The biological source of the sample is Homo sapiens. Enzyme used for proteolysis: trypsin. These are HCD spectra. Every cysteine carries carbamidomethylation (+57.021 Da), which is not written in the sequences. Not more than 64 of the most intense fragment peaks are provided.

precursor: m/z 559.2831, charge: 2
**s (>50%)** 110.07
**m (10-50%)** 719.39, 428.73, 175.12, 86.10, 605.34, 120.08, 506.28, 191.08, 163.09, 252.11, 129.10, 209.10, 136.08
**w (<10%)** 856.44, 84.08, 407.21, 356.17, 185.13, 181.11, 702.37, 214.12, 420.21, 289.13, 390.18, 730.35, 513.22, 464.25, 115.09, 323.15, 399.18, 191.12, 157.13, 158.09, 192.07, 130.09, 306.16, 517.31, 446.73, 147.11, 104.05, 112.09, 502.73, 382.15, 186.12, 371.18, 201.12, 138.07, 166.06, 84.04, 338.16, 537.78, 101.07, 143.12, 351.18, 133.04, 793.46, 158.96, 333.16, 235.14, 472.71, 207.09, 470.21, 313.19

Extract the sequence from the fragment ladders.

The 2+ precursor at m/z 559.2831 corresponds to a neutral mass of 1116.552 Da.

Beginning at water plus a proton (19.018), read the y ions from the C-terminus:
y1 175.12: +156.10 = R
y2 306.16: +131.04 = M
y3 407.21: +101.05 = T
y4 506.28: +99.07 = V
y5 605.34: +99.06 = V
y6 719.39: +114.05 = N
y7 856.44: +137.05 = H
MH+ exceeds the last y ion by 261.12, corresponding to a gap that may be F + N (this step gives no order)

Series: b; read from: N-terminus; start: a proton (1.007):
b1 191.08: +190.07 = F with the terminal +43.01
b3 399.18: +208.10 = a gap that may be A + H (this step gives no order)
b4 513.22: +114.04 = N

b 191.08 plus y 856.44 differs from the neutral mass plus two protons by 71.05 = A

The matching peptide is [Carbamyl]-FAHNVVTMR; 1116.550 Da is its calculated mass.

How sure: 99%
Interpreted peaks: 104.05 -> immonium M; 110.07 -> immonium H; 112.09 -> immonium R-NH3; 120.08 -> immonium F; 158.09 -> y1-NH3; 163.09 -> a1; 175.12 -> y1; 181.11 -> int. AH-CO; 186.12 -> int. NV-CO; 191.08 -> b1; 201.12 -> int. VT; 209.10 -> int. AH; 214.12 -> int. NV; 252.11 -> int. HN; 289.13 -> y2-NH3; 306.16 -> y2; 313.19 -> int. NVV; 323.15 -> int. AHN; 351.18 -> int. HNV; 371.18 -> a3; 390.18 -> y3-NH3; 399.18 -> b3; 407.21 -> y3; 420.21 -> y7-NH3^2; 428.73 -> y7^2; 464.25 -> y8^2; 506.28 -> y4; 513.22 -> b4; 605.34 -> y5; 719.39 -> y6; 856.44 -> y7